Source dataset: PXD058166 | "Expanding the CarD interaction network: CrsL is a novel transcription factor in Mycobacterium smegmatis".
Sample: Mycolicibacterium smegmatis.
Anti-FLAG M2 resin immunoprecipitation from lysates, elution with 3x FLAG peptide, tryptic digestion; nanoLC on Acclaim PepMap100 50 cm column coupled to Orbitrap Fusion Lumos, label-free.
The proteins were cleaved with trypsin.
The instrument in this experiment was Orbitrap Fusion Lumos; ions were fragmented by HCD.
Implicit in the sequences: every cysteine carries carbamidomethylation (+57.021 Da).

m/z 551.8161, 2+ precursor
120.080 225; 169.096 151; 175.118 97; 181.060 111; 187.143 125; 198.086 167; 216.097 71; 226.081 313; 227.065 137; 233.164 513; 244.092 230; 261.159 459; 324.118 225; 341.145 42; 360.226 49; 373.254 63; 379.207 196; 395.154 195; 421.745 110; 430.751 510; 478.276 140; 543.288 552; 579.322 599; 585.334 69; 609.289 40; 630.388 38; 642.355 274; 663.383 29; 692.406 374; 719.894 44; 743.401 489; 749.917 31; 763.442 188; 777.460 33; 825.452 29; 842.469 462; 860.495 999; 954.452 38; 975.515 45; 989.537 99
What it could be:
1) IFVTGPDVVR | near certain
Modifications: none
Precursor mass error: -0.5 ppm
Share of listed intensity explained: 33%
Protein: Propionyl-CoA carboxylase beta chain (MSMEG_4329, A0R0B6)
Protein's organism: Mycolicibacterium smegmatis
Observed mass: 1101.618 Da
Ions assigned: imm(F) = 120.080; y(1) = 175.118; a(2) = 233.164; b(2) = 261.159; b(3) = 360.226; y(3) = 373.254; y(5) = 585.334; y(6) = 642.355; y(7) = 743.401; y(8) = 842.469; y(9) = 989.537
Looks chimeric with: QDPALTVGFR [z=2] - b(2) = 244.092; b(3) = 341.145; y(3) = 379.207; y(4) = 478.276; y(5) = 579.322; y(6) = 692.406; y(7) = 763.442; y(8) = 860.495; y(9) = 975.515